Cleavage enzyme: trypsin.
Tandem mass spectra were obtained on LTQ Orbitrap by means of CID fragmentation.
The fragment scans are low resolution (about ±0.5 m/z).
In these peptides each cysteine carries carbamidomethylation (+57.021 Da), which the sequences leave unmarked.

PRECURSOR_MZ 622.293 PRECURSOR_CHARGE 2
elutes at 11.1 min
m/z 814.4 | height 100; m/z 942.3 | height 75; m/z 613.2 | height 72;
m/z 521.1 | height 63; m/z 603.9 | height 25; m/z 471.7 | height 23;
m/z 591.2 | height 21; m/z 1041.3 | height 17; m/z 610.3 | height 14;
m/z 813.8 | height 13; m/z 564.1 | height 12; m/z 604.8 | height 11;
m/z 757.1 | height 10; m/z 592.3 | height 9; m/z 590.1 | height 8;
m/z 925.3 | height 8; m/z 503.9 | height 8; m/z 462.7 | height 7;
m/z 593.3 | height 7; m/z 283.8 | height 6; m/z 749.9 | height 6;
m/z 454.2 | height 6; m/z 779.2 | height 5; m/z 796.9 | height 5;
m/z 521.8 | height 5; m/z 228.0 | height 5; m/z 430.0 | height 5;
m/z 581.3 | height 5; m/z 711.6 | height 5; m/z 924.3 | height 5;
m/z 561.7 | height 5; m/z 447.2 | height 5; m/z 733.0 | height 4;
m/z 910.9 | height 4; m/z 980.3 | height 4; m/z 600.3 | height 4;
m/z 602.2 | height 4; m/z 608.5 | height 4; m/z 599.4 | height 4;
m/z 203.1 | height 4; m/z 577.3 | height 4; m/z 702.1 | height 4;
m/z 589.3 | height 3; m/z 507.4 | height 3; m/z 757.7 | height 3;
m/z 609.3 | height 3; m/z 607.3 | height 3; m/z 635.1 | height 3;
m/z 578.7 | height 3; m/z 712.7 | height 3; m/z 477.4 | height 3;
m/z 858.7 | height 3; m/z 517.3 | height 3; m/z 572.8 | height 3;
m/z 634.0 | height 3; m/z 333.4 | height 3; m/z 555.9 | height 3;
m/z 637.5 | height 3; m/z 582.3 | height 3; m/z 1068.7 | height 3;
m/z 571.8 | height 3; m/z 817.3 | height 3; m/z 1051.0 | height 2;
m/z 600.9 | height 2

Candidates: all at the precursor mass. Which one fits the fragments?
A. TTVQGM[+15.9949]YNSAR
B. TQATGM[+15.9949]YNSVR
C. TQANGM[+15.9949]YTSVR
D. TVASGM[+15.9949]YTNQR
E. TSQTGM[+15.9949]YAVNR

Best fit: A
Matched b and y ions by option: 15 for A, 2 for B, 3 for C, 2 for D and 1 for E.

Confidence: 0.99
Fragment annotation: 814.4 y7, 942.3 y8, 613.2 precursor-18^2, 521.1 y9^2, 471.7 y8^2, 1041.3 y9, 610.3 y5, 757.1 y6, 925.3 y8-17, 779.2 b7-18, 228.0 y2-18, 924.3 y8-18, 447.2 y4, 980.3 b9-18, 203.1 b2